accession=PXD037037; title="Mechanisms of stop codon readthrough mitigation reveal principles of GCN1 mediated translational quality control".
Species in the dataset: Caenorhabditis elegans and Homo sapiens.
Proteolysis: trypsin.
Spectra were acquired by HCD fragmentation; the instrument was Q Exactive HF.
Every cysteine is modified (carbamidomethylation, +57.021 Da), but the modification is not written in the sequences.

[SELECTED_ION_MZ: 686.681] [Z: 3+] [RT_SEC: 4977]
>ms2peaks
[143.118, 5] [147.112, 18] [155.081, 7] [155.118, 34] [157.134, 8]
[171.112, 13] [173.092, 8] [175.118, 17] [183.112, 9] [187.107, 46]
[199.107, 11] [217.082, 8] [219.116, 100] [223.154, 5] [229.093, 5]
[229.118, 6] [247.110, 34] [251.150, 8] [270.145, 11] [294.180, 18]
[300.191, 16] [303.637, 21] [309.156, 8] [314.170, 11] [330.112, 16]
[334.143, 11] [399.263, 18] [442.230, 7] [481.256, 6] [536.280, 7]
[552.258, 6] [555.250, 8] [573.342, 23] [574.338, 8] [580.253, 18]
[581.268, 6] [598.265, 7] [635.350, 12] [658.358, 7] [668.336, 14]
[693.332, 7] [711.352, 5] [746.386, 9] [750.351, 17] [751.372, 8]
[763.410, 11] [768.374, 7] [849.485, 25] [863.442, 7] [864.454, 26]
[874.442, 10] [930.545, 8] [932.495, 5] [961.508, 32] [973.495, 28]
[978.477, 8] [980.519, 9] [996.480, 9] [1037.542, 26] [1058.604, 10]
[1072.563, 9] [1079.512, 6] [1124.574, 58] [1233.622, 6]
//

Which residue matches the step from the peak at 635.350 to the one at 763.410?
The gap is 128.060, which matches glutamine (Q), residue mass 128.059.

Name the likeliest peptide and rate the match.
EAM(+15.99)LHLGIDTPTQNNIFK
Chance of being right: 99%
Competing matches: none

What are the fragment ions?
y1 = 147.112, y2 = 294.180, y5 = 635.350, y6 = 763.410, y7 = 864.454, y8 = 961.508, y8^2 = 481.256, b5 = 598.265, b6 = 711.352, b7 = 768.374, b9 = 996.480, y6-NH3 = 746.386, b3-H2O = 330.112, b5-H2O = 580.253, b6-H2O = 693.332, b7-H2O = 750.351, b8-H2O = 863.442, b9-H2O = 978.477, b10-H2O = 1079.512, a2 = 173.092, internal PTQNN = 555.250, internal PTQNNI = 668.336

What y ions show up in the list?
y1, y2, y5, y6, y7 and y8.

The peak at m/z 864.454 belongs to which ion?
m/z 864.454 represents y7, namely the last 7 residues (TQNNIFK), charge 1+.

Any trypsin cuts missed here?
None were missed.